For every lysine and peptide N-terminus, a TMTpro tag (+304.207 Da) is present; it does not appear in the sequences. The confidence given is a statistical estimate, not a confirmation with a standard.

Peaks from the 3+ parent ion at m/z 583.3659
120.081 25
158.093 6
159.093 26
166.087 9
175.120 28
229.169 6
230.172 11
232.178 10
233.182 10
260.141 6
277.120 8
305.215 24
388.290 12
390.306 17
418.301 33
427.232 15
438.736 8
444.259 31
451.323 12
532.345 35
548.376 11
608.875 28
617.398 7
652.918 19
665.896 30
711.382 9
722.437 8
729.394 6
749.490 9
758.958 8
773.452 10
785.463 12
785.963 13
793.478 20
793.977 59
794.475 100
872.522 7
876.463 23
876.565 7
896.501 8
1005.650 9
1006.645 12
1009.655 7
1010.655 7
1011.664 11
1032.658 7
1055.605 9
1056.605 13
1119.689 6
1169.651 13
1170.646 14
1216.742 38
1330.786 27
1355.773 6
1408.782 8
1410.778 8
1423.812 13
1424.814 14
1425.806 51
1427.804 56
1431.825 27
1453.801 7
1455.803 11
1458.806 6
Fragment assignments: y1 +R 175.120, y4 +PTA 444.259, y5 +K 876.565, y7 +GV 1032.658, y8 +S 1119.689, y9 +P 1216.742, y9(2+) 608.875, y10 +N 1330.786, y10(2+) 665.896, b1 +I 418.301, b2 +N 532.345, b5 +PSG 773.452, b6 +V 872.522, b7(2+) +K 652.918, y1-17 158.093, y4-17 427.232, a1 390.306, tag ion 305.215
Shortlist:
* INPSGVKPTAR	secure
Modifications: only the fixed ones
Chemical formula: C65[13C]14H136N18[15N]4O21
Calculated mass: 1747.0601 Da
Bond coverage: 8 of 10
Protein match: Kelch domain-containing protein 4 (Klhdc4, Q921I2)
Species: Mus musculus
Residues whose order the peaks leave open: P8-A10

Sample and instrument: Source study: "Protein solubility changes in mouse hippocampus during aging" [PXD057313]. Taxonomy: Mus musculus. Conditions of this sample: run type: fraction series; material: hippocampus; fraction: 12. Digestion enzyme: trypsin. Acquisition: HCD on Orbitrap Exploris 480.